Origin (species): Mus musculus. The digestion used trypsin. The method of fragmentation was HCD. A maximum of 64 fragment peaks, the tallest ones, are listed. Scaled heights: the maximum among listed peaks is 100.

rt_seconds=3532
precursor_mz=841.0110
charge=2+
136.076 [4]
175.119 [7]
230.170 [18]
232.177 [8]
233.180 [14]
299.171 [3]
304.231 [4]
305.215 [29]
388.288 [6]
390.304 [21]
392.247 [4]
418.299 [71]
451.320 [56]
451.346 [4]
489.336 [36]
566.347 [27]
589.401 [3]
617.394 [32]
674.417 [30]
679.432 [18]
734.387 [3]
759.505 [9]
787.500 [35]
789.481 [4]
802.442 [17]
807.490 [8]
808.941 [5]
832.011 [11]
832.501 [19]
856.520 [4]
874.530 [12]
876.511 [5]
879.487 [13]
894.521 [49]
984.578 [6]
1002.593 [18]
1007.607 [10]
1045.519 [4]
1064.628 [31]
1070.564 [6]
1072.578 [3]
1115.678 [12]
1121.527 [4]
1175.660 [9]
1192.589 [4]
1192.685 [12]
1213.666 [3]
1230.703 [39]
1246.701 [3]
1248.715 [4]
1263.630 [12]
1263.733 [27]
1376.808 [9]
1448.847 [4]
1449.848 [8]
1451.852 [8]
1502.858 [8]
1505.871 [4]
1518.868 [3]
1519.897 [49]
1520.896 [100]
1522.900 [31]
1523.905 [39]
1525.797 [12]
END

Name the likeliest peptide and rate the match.
[+304.2071]-LAQGISQLDK[+304.2071]
Certainty: confident, 99%

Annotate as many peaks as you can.
y(1) 451.32; y(2) 566.35; y(3) 679.43; y(4) 807.49; y(5) 894.52; y(6) 1007.61; y(7) 1064.63; y(8) 1192.69; y(9) 1263.73; b(1) 418.30; b(2) 489.34; b(3) 617.39; b(4) 674.42; b(5) 787.50; b(6) 874.53; b(7) 1002.59; b(8) 1115.68; b(9) 1230.70; y(4)-18 789.48; y(5)-18 876.51; y(8)-17 1175.66; y(9)-17 1246.70; b(6)-18 856.52; b(7)-18 984.58; b(9)-17 1213.67; a(1) 390.30; a(3) 589.40; a(5) 759.51; prec-18(2+) 832.01; prec-17(2+) 832.50; int. QGI 299.17; tag ion 305.22